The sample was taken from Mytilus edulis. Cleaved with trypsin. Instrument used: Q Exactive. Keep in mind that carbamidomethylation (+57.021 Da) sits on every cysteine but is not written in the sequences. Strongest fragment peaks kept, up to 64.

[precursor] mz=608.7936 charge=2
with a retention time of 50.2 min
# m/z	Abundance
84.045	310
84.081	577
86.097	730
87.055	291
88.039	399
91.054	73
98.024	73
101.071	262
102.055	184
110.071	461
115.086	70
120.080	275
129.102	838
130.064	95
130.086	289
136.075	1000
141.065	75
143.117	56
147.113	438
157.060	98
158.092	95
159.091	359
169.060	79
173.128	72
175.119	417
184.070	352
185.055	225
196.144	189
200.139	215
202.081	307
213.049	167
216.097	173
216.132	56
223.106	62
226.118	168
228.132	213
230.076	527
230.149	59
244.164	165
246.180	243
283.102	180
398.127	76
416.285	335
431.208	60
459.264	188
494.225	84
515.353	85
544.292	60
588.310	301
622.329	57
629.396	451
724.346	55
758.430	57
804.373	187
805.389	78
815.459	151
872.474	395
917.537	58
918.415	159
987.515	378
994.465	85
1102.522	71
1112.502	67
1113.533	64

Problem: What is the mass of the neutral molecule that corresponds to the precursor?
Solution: Take the m/z, subtract 1.00728, multiply what remains by 2, and you get 1215.573 Da.

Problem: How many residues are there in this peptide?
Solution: Residues: 13.

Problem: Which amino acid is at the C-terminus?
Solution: Lysine [K].

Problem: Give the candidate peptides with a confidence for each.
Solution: NDDGGEGGVGLVK
Estimated confidence: 99%
Next best: nothing close

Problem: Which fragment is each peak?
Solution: y1+ = 147.113; y2+ = 246.180; y4+ = 416.285; y5+ = 515.353; y7+ = 629.396; y8+ = 758.430; y9+ = 815.459; y10+ = 872.474; y11+ = 987.515; y12+ = 1102.522; b2+ = 230.076; y1-H2O+ = 129.102; y1-NH3+ = 130.086; b2-NH3+ = 213.049; a1+ = 87.055; a2+ = 202.081; E-H2O immonium = 84.045; K-NH3 immonium = 84.081; L/I immonium = 86.097; D immonium = 88.039; E immonium = 102.055